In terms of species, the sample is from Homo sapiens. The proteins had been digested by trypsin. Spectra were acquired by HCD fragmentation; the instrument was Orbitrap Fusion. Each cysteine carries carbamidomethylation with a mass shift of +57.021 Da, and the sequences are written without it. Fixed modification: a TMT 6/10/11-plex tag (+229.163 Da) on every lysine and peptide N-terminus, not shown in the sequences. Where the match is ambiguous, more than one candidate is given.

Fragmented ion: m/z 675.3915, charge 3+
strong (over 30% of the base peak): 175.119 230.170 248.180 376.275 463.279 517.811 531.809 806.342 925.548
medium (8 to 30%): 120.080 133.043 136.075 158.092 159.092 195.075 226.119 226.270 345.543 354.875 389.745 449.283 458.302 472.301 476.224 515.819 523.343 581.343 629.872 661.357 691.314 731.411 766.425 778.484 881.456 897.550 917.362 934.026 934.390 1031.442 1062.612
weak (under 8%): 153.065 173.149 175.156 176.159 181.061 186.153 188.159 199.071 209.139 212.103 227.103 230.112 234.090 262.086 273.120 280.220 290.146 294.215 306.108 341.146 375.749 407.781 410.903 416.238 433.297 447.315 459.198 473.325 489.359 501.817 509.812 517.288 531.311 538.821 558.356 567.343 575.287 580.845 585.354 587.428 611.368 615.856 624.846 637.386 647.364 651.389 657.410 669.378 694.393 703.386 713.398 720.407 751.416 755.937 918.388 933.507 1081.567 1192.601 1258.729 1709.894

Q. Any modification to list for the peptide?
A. The answer is no.

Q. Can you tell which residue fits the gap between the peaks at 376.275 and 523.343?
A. That is a gap of 147.068, so it matches phenylalanine (F) (residue mass 147.068).

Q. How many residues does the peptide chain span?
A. Residues: 11.

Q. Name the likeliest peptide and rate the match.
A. KLNESLDENFK
Probability correct: 99%
Not ruled out: nothing close

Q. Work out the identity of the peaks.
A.
* 120.080 = Imm-F
* 230.170 = whole tag
* 294.215 = b1++
* 376.275 = y1
* 407.781 = b3++
* 472.301 = b4++
* 515.819 = b5++
* 523.343 = y2
* 587.428 = b1
* 629.872 = b7++
* 637.386 = y3
* 694.393 = b8++
* 751.416 = b9++
* 766.425 = y4
* 881.456 = y5
* 1081.567 = y7
* 1192.601 = y8-H2O
* 1258.729 = b7

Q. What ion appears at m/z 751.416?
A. What appears at m/z 751.416 is b9++, namely the first 9 residues (KLNESLDEN), charge 2+.

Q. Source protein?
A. BAR/IMD domain-containing adapter protein 2-like 1 (BAIAP2L1, Q9UHR4), residues 84 to 94.